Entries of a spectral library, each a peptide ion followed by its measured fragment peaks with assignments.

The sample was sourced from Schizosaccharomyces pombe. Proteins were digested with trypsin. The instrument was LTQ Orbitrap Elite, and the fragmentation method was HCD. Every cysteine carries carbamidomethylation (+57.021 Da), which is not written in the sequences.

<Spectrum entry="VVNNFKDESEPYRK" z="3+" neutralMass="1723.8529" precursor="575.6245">
<moz>129.101 171.149 199.144 219.788 229.092 282.168 313.186 329.064 337.686 368.145 390.206 401.767 427.231 435.233 445.720 454.726 466.280 471.163 496.834 509.581 509.909 521.505 536.925 542.599 545.930 557.723 563.329 566.754 569.623 569.950 573.267 636.345 649.822 690.453 691.316 692.372 698.326 699.815 700.322 706.844 712.037 746.340 754.857 755.353 763.864 779.404 804.884 805.382 813.398 818.881 819.388 860.523 908.438 946.441 964.399 989.298 1023.472 1033.484 1129.716 1162.535 1566.405 1705.578</moz>
<intensity>1 54 25 1 3 14 3 1 1 1 3 1 2 2 2 4 1 1 1 6 5 1 2 10 2 1 23 2 3 5 2 1 7 1 2 3 3 3 3 11 1 2 7 21 100 5 4 5 26 3 4 1 2 3 3 2 3 1 1 3 1 1</intensity>
<annotation>"y1-H2O" "a2" "b2" "" "internal-NN" "y4^2+" "b3" "" "y5-H2O^2+" "" "y6^2+" "" "b4" "" "y7-H2O^2+" "y7^2+" "y3" "" "" "y12^3+" "" "" "" "y13^3+" "" "" "y4" "" "precursor-H2O^3+" "precursor-NH3^3+" "" "" "y10^2+" "" "" "y5" "y11-NH3^2+" "" "" "y11^2+" "" "" "y12-H2O^2+" "y12-NH3^2+" "y12^2+" "y6" "y13-NH3^2+" "y13-NH3^2+ iso1" "y13^2+" "" "" "" "y7" "" "" "" "y8" "b9" "" "b10" "" ""</annotation>
</Spectrum>
Posterior probability: 0.99